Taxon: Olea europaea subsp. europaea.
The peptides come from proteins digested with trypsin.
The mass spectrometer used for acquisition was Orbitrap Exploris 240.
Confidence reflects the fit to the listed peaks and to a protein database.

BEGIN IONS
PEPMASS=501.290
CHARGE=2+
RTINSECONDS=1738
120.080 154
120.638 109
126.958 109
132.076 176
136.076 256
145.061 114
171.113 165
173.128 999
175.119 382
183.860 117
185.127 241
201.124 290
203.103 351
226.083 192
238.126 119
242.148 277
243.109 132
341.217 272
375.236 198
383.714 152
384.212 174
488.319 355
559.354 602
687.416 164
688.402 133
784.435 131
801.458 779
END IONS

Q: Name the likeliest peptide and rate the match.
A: SLNQALSIR
ID confidence: firm, 99%

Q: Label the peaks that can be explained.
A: 173.128 = a2+, 175.119 = y1+, 185.127 = internal-AL, 201.124 = b2+, 243.109 = internal-NQ, 375.236 = y3+, 488.319 = y4+, 559.354 = y5+, 687.416 = y6+, 784.435 = y7-NH3+, 801.458 = y7+